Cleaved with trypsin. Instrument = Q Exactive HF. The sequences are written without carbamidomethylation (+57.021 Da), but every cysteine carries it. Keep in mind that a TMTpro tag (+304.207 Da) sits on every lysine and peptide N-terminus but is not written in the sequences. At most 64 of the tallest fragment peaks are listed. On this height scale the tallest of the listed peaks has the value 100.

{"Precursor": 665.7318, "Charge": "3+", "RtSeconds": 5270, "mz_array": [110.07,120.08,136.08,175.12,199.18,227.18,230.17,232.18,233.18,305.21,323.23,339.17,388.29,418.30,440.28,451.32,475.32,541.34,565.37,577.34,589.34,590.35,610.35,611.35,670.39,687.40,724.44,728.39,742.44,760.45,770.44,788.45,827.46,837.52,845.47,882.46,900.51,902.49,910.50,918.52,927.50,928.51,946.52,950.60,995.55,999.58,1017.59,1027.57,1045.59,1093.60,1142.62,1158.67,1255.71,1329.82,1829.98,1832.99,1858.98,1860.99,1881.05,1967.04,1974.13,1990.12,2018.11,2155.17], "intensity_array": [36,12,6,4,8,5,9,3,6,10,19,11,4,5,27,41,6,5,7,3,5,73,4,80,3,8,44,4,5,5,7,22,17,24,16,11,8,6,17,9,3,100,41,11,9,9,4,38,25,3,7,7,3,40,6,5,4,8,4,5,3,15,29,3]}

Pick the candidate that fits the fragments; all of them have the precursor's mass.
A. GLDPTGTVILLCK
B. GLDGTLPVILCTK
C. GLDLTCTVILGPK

Candidate A. Matched fragment ions of the b and y series: 13 for A, 3 for B and 3 for C.

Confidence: 98%
Annotated peaks:
451.32	y1+
611.35	y2+
724.44	y3+
837.52	y4+
950.60	y5+
475.32	b2+
590.35	b3+
687.40	b4+
788.45	b5+
845.47	b6+
946.52	b7+
1045.59	b8+
1158.67	b9+
770.44	b5-H2O+
827.46	b6-H2O+
928.51	b7-H2O+
1027.57	b8-H2O+
760.45	a5+
918.52	a7+
1017.59	a8+
199.18	IL-CO internal
227.18	IL internal
305.21	tag ion